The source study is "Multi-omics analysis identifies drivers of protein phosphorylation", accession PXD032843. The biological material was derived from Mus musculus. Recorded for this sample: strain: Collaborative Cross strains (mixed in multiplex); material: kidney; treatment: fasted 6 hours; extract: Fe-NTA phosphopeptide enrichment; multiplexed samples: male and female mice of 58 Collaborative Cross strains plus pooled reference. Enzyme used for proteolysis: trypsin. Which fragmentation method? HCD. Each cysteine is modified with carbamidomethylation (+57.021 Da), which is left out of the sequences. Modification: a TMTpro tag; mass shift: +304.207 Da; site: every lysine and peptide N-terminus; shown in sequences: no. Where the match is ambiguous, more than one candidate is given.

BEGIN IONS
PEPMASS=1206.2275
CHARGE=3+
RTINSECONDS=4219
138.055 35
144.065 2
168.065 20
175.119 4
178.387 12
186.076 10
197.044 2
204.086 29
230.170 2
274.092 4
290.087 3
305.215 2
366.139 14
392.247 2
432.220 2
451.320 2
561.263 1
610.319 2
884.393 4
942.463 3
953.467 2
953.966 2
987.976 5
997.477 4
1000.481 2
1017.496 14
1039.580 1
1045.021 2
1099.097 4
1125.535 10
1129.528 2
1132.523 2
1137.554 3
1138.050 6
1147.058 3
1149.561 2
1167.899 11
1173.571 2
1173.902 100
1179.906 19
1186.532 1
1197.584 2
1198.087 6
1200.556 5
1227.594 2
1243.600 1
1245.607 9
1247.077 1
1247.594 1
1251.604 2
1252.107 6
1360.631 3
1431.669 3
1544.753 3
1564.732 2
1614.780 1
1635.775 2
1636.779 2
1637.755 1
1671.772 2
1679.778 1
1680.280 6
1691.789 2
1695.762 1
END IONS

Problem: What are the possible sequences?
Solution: SSMCNLQPLGQDRNS[+79.9663]LADLDSQLQEQER (99%)

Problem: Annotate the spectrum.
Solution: 1017.496 y8, 1125.535 b7, 1245.607 y10, 1252.107 b20-H3PO4^2 13C, 1138.050 b18-H3PO4^2 13C, 987.976 b15-H3PO4^2, 1200.556 precursor-NH3^3, 997.477 b6, 884.393 b5, 175.119 y1, 1360.631 y11, 1544.753 y13, 942.463 y16-H3PO4^2, 1137.554 b18-H3PO4^2, 1431.669 y12, 953.966 b14^2 13C, 1636.779 b12 13C, 1251.604 b20-H3PO4^2, 392.247 b1, 1132.523 y9, 1635.775 b12, 432.220 y3, 1173.571 precursor-H3PO4^3, 1197.584 y21-H3PO4^2, 953.467 b14^2, 610.319 b3, 305.215 tag ion, 1227.594 y10-H2O, 1186.532 b18^2, 561.263 y4

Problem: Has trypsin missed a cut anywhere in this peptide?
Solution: Cleavage was missed after R13, for a total of 1.

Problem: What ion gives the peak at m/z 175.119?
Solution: Ion: y1. m/z: 175.119. Corresponds to the last residue (R), charge 1+.